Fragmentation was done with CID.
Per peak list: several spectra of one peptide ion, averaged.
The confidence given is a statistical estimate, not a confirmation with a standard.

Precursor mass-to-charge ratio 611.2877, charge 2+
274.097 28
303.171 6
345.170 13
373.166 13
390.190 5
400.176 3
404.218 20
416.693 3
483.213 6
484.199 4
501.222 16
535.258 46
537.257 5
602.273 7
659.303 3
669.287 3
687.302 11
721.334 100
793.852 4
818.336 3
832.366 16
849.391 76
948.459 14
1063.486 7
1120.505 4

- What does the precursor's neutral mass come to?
  1220.561 Da, calculated as (m/z − 1.00728) × 2.

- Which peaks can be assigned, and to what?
  274.097 b3, 303.171 y3, 345.170 a4, 373.166 b4, 400.176 internal GDVQ, 404.218 y4, 483.213 b5-H2O, 484.199 b5-NH3, 501.222 b5, 535.258 y5, 602.273 p-H2O²⁺, 659.303 a6, 669.287 b6-H2O, 687.302 b6, 721.334 y6, 818.336 b7, 832.366 y7-NH3, 849.391 y7, 948.459 y8, 1063.486 y9, 1120.505 y10

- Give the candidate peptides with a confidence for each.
  TGDVQWMTAGR [firm]